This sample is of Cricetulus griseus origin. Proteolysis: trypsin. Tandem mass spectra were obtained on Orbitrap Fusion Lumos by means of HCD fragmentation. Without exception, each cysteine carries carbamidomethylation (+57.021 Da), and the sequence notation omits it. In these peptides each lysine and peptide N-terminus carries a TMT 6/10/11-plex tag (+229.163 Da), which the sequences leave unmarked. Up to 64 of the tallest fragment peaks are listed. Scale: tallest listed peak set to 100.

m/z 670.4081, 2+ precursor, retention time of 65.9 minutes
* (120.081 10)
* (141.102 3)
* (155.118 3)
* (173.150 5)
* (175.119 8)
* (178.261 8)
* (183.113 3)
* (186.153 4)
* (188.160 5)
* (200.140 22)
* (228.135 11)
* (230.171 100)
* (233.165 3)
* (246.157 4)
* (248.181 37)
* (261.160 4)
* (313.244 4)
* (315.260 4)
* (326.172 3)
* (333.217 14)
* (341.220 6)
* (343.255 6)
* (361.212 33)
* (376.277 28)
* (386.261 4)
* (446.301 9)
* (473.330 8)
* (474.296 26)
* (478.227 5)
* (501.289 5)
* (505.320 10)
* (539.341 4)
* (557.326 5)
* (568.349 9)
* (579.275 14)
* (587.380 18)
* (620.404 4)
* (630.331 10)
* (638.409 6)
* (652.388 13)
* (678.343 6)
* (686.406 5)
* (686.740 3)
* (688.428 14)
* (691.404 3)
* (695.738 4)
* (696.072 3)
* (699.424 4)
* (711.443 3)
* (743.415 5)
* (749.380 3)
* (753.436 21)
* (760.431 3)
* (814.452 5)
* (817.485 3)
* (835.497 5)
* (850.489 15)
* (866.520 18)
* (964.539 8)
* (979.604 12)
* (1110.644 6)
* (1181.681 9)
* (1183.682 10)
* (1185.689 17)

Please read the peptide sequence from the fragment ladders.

The precursor m/z of 670.4081 at charge 2+ translates to a neutral mass of 1338.802 Da.

We read the y series from the C-terminus, starting from water plus a proton (19.018):
y1 376.277: +357.259 = K(+229.16)
y2 505.320: +129.043 = E
y3 652.388: +147.068 = F
y4 753.436: +101.048 = T
y5 866.520: +113.084 = L/I
y6 979.604: +113.084 = L/I
Final y -> MH+: 360.20 = M with the terminal +229.16

The b ions, taken from the N-terminus, build up from a proton (1.007):
b1 361.212: +360.205 = M with the terminal +229.16
b2 474.296: +113.084 = L/I
b3 587.380: +113.084 = L/I
b4 688.428: +101.048 = T
b5 835.497: +147.069 = F
b6 964.539: +129.042 = E
Mass difference, last b ion to MH+ minus H2O: 357.26 = K(+229.16)

Matched to MILTFEK, 1338.799 Da calc. The steps do not tell L from I, so the letters chosen there are not shown by the ladders.

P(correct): 0.99
Identified fragments: immonium F at 120.081, cleaved tag at 230.171, a1 at 333.217, b1 at 361.212, y1 at 376.277, a2 at 446.301, b2 at 474.296, y2 at 505.320, b3 at 587.380, y3 at 652.388, b4 at 688.428, y4 at 753.436, b5-H2O at 817.485, b5 at 835.497, y5 at 866.520, b6 at 964.539, y6 at 979.604